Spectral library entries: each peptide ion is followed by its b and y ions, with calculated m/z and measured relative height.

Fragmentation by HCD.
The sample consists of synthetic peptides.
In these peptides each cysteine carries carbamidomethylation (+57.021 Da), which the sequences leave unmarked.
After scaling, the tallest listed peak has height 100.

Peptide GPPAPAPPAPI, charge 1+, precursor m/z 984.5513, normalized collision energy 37
155.081; 11 b2
229.155; 39 y2
252.134; 12 b3
300.192; 4 y3
323.171; 12 b4
397.245; 11 y4
420.224; 8 b5
491.261; 8 b6
494.297; 100 y5
588.314; 4 b7
662.387; 2 y7
756.404; 2 b9

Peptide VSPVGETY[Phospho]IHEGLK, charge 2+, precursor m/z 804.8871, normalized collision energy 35
147.113; 17 y1
187.108; 3 b2
284.160; 6 b3
317.218; 15 y3
446.261; 14 y4
582.260; 5 b10++
583.320; 40 y5
613.776; 7 y10++
663.310; 5 y11++
696.404; 14 y6
711.837; 23 y12++
939.434; 16 y7
1040.481; 30 y8
1169.524; 5 y9
1226.545; 100 y10
1325.614; 22 y11

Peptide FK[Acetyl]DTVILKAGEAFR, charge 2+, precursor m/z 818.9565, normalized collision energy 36
175.119; 22 y1
318.181; 56 b2
322.187; 2 y2
393.224; 21 y3
433.208; 43 b3
534.256; 17 b4
579.289; 24 y5
602.856; 3 y11++
633.324; 9 b5
650.326; 52 y6
778.421; 64 y7
891.505; 88 y8
987.587; 3 b8
1004.589; 100 y9
1103.657; 35 y10
1204.705; 34 y11
1319.732; 72 y12

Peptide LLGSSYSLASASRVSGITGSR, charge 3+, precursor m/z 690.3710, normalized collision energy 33
175.119; 4 y1
227.175; 11 b2
284.197; 3 b3
319.172; 1 y3
545.802; 1 y11++
589.318; 6 y12++
590.326; 3 y6
624.836; 10 y13++
677.358; 3 y7
681.378; 7 y14++
724.894; 21 y15++
776.426; 2 y8
806.426; 14 y16++
849.942; 16 y17++
893.458; 11 y18++
921.969; 100 y19++
978.511; 12 y20++
979.509; 7 b10

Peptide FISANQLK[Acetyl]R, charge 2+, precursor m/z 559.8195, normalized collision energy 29
175.119; 5 y1
261.160; 15 b2
345.224; 5 y2
348.192; 4 b3
350.709; 2 y5++
429.743; 4 y7++
458.309; 7 y3
486.285; 2 y8++
586.367; 5 y4
700.410; 16 y5
771.447; 11 y6
858.479; 100 y7
971.563; 2 y8

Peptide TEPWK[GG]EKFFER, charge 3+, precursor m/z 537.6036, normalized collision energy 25
231.098; 16 b2
549.291; 2 y7++
598.298; 1 y4
642.330; 5 y8++
690.857; 100 y9++

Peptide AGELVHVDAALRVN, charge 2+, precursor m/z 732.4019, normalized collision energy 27
129.066; 4 b2
133.061; 9 y1
258.108; 30 b3
371.193; 45 b4
388.230; 8 y3
470.261; 22 b5
497.775; 74 y9++
501.314; 8 y4
538.790; 3 b11++
547.309; 21 y10++
572.352; 10 y5
603.851; 16 y11++
607.320; 43 b6
616.841; 26 b12++
643.389; 21 y6
666.375; 33 b13++
668.373; 9 y12++
696.883; 5 y13++
706.388; 36 b7
758.416; 59 y7
821.415; 10 b8
857.484; 51 y8
892.452; 4 b9
963.489; 8 b10
994.543; 100 y9
1076.573; 8 b11
1093.611; 18 y10

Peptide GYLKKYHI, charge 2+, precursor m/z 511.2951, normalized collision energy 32
132.102; 37 y1
221.092; 75 b2
269.161; 69 y2
334.176; 14 b3
344.711; 41 y5++
401.253; 47 y6++
432.224; 36 y3
445.748; 91 b7++
482.784; 10 y7++
560.319; 54 y4
688.414; 100 y5
753.429; 20 b6
801.498; 52 y6
890.488; 15 b7

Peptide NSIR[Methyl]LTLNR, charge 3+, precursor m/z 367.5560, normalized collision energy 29
175.119; 29 y1
201.627; 5 y3++
202.082; 6 b2
252.150; 1 y4++
289.162; 60 y2
393.751; 61 y6++
402.246; 80 y3
450.293; 71 y7++
485.283; 16 b4
493.809; 100 y8++
503.294; 38 y4
598.367; 2 b5
616.378; 18 y5
812.499; 2 b7

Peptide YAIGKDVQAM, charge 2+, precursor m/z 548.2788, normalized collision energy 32
150.058; 79 y1
221.095; 51 y2
235.108; 100 b2
348.192; 7 b3
349.154; 6 y3
374.205; 2 b7++
405.213; 3 b4
431.229; 3 y8++
438.235; 6 b8++
448.222; 2 y4
473.753; 1 b9++
533.308; 4 b5
648.335; 12 b6
691.344; 9 y6
747.404; 19 b7
748.366; 54 y7
861.450; 51 y8
875.462; 20 b8
932.487; 17 y9
946.499; 8 b9

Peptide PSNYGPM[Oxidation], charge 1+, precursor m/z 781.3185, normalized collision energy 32
166.053; 8 y1
185.092; 5 b2
263.106; 100 y2
299.135; 36 b3
320.127; 54 y3
462.198; 14 b4
483.191; 19 y4
519.220; 9 b5
597.234; 2 y5
616.273; 2 b6

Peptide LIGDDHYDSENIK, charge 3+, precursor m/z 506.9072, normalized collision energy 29
147.113; 6 y1
227.175; 5 b2
260.197; 3 y2
374.240; 2 y3
503.235; 8 y8++
560.749; 11 y9++
590.314; 4 y5
618.262; 3 y10++
646.773; 100 y11++
703.315; 29 y12++
705.341; 7 y6
868.405; 11 y7